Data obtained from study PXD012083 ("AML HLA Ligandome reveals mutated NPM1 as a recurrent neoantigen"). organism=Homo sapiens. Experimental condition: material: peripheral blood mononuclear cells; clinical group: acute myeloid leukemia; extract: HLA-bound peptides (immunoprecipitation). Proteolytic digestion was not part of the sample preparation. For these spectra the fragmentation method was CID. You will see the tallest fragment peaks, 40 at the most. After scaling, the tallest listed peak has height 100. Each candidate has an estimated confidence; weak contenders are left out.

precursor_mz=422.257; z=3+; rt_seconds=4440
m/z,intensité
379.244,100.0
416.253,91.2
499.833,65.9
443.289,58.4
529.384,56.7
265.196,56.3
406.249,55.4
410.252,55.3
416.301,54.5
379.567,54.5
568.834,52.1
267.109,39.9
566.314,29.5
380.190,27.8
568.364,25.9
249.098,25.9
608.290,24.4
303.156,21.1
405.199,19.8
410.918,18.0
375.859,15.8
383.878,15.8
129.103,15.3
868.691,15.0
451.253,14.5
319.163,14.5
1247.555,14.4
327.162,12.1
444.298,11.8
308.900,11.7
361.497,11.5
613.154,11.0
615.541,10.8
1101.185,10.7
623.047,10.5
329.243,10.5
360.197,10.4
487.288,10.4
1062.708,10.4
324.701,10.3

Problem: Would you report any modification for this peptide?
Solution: Yes. Modification list: acetylation on the N-terminus.

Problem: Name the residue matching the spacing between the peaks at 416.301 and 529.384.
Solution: Observed difference: 113.083. Matching residue: leucine or isoleucine (L/I). Residue mass: 113.084.

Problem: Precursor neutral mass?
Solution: Take the m/z, subtract 1.00728, multiply what remains by 3, and you get 1263.749 Da.

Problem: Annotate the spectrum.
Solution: 416.301: y3 +LRK | 529.384: y4 +L | 265.196: y4^2+ | 329.243: y5^2+ +K | 443.289: y7^2+ +PM | 499.833: y8^2+ +L | 568.364: y9^2+ +H | 379.244: y9^3+ | 267.109: b2 +[+42.0106]-SH | 380.190: b3 +L | 608.290: b5 +PM | 129.103: y1-H2O | 249.098: b2-H2O | 416.253: parent-H2O^3+

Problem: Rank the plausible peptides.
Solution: [+42.0106]-SHLPMKLLRK
Confidence: 99%
Also possible: none close